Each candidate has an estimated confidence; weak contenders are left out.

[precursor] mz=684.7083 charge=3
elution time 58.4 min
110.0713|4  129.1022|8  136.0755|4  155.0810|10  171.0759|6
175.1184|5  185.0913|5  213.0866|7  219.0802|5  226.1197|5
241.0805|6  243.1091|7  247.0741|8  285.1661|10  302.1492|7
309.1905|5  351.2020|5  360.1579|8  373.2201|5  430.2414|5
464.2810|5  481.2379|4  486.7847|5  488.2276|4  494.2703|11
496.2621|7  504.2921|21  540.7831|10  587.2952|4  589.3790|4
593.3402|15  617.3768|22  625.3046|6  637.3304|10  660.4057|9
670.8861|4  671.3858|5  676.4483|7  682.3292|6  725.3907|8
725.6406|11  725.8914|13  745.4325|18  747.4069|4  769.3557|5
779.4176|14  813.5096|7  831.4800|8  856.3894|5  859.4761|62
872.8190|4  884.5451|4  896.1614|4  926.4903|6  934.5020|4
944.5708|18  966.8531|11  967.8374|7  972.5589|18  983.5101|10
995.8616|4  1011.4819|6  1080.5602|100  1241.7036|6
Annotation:
- 175.1184: y_1 +R
- 494.2703: y_4 +TAF
- 593.3402: y_5 +V
- 779.4176: y_6 +W
- 926.4903: y_7 +F
- 983.5101: y_8 +G
- 1080.5602: y_9 +P
- 540.7831: y_9²⁺
- 504.2921: b_4
- 617.3768: b_5 +I
- 309.1905: b_5²⁺
- 745.4325: b_6 +Q
- 373.2201: b_6²⁺
- 859.4761: b_7 +N
- 430.2414: b_7²⁺
- 972.5589: b_8 +I
- 486.7847: b_8²⁺
- 589.3790: a_5
- 831.4800: a_7
- 944.5708: a_8
- 155.0810: int. PG
- 243.1091: int. QN
- 302.1492: int. PGF
- 488.2276: int. PGFW
- 587.2952: int. PGFWV
Leading candidate: RSFIIQNIPGFWVTAFR - 0.99
Modifications: none
Molecular formula: C99H146N26O22
Theoretical neutral mass: 2051.1105 Da
Share of listed intensity explained: 61%
Backbone bonds with an ion: 11 of 16
Protein: Testis-specific Y-encoded-like protein 4 (TSPYL4, Q9UJ04)
Protein positions: 243-259
Taxon: Homo sapiens
Observed mass: 2051.103 Da
Order taken from the database: R1-I4, T14-F16

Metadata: Biological source: Homo sapiens. Digested with trypsin. Fragmentation used: HCD.